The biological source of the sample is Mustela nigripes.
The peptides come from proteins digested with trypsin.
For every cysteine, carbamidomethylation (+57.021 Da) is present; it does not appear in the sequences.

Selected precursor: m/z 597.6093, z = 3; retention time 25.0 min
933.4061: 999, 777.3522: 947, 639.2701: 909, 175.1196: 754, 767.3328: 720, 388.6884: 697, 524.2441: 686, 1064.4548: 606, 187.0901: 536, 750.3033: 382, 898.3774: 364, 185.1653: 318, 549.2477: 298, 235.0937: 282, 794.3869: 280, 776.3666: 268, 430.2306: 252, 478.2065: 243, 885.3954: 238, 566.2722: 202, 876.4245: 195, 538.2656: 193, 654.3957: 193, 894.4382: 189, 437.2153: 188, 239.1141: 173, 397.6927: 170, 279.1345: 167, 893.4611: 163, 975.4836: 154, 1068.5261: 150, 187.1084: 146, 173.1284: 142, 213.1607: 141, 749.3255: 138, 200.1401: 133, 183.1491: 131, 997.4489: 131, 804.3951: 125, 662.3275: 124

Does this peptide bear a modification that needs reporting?
Modifications to report: none.

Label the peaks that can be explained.
y_1 +R at 175.1196; y_3 +FD at 437.2153; y_4 +S at 524.2441; y_5 +D at 639.2701; y_6 +Q at 767.3328; y_7 +M at 898.3774; y_8 +V at 997.4489; b_5 at 566.2722; b_7 +LD at 794.3869; b_7++ at 397.6927; b_8 +V at 893.4611; y_6-H2O at 749.3255; y_6-NH3 at 750.3033; b_2-H2O at 239.1141; b_4-NH3 at 478.2065; b_5-NH3 at 549.2477; b_6-NH3 at 662.3275; b_7-H2O at 776.3666; b_7-NH3 at 777.3522; b_7-H2O++ at 388.6884; b_8-NH3 at 876.4245

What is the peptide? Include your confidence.
  QQTHALDVMQDSFDR (0.99)

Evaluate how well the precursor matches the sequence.
Using the theoretical m/z of 597.6091, one obtains an error of +0.4 ppm.

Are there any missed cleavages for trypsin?
Zero missed sites.

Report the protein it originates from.
Clusterin (CLU, M3XP98, Mustela putorius), residues 183 to 197; it is shared, with other genes numbering 1.

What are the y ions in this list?
y1, y3, y4, y5, y6, y7 and y8.